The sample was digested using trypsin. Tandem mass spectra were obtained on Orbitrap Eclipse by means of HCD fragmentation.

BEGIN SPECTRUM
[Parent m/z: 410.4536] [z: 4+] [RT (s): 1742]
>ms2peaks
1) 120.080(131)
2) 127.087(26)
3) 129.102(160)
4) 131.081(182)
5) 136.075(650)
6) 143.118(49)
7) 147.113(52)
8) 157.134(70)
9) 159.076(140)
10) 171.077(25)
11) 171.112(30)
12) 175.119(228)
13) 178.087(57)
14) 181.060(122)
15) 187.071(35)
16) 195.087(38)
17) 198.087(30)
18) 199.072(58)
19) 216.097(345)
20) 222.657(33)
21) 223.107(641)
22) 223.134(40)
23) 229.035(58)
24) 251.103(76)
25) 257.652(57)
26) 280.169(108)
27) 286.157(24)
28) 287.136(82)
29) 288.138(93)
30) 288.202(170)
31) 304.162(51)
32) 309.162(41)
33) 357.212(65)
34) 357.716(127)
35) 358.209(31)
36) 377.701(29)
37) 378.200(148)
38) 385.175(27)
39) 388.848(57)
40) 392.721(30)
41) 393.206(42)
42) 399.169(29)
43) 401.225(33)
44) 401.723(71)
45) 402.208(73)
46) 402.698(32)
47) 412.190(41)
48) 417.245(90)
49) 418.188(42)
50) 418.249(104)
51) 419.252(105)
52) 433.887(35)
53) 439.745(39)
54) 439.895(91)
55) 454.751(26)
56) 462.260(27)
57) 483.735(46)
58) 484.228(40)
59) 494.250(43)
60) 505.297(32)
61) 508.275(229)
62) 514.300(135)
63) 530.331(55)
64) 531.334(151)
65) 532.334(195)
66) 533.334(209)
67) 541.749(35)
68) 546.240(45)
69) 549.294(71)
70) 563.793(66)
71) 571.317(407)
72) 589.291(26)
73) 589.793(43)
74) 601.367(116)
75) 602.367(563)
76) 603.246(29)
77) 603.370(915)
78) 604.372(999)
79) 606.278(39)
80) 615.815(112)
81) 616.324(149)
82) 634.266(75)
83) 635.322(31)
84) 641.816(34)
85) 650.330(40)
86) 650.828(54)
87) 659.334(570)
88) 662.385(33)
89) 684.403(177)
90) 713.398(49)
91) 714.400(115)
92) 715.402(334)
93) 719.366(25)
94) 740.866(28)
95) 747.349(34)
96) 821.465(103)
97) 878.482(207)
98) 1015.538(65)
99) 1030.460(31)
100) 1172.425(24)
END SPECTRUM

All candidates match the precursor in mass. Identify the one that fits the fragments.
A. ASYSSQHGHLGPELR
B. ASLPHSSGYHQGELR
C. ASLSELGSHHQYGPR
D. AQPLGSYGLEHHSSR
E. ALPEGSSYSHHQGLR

(A)
Tally of matched b and y ions: 18 for A, 6 for B, 4 for C, 1 for D and 2 for E.

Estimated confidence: high
Interpreted peaks:
| m/z | ion |
|---|---|
| 131.081 | a2 |
| 136.075 | immonium Y |
| 159.076 | b2 |
| 175.119 | y1 |
| 257.652 | y4 2+ |
| 288.202 | y2 |
| 417.245 | y3 |
| 439.745 | y8 2+ |
| 439.895 | y12 3+ |
| 494.250 | y13 3+ |
| 508.275 | y9 2+ |
| 514.300 | y4 |
| 563.793 | y10-NH3 2+ |
| 571.317 | y5 |
| 615.815 | y11 2+ |
| 650.330 | y12-H2O 2+ |
| 650.828 | y12-NH3 2+ |
| 659.334 | y12 2+ |
| 684.403 | y6 |
| 740.866 | y13 2+ |
| 821.465 | y7 |
| 878.482 | y8 |
| 1015.538 | y9 |